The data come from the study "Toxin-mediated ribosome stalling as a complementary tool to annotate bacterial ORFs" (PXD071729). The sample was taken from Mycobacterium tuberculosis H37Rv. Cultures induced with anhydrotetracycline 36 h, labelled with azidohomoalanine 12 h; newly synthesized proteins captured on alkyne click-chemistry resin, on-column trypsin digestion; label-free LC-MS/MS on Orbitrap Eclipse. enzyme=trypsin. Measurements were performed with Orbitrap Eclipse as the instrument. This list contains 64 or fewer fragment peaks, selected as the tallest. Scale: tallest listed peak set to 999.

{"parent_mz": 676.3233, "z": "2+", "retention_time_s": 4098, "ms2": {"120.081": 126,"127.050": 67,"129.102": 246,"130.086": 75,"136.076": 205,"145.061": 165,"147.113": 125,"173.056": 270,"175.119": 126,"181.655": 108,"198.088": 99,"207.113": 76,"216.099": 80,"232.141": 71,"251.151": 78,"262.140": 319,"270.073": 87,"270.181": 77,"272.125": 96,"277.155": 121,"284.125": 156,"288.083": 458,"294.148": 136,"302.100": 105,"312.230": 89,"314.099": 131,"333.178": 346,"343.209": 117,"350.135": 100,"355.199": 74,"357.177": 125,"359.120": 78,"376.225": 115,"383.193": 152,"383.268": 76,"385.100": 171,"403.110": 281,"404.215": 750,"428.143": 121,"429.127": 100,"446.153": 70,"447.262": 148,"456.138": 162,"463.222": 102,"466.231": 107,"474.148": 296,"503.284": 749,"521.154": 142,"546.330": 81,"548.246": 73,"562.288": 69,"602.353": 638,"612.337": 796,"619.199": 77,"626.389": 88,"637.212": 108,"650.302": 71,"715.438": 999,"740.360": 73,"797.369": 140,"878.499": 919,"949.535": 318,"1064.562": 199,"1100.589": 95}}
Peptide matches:
- DGDDAYLVVAADK (prob. 99%)
Mods: none
Elemental formula: C58H90N14O23
Calculated mass: 1350.6303 Da
Precursor error: +1.3 ppm
Bonds covered: 11 of 12
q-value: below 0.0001
Observed mass: 1350.632 Da
Fragment matches: 147.113: y1, 262.140: y2, 333.178: y3, 404.215: y4, 503.284: y5, 602.353: y6, 715.438: y7, 878.499: y8, 949.535: y9, 1064.562: y10, 173.056: b2, 288.083: b3, 403.110: b4, 474.148: b5, 637.212: b6, 129.102: y1-H2O, 130.086: y1-NH3, 270.073: b3-H2O, 385.100: b4-H2O, 456.138: b5-H2O, 619.199: b6-H2O, 145.061: a2, 446.153: a5, 270.181: int VVA, 277.155: int YL, 302.100: int DDA, 312.230: int LVV, 350.135: int DAY, 357.177: int VAAD, 359.120: int GDDA, 376.225: int YLV, 383.268: int LVVA, 447.262: int AYLV, 463.222: int DAYL, 136.076: Y immonium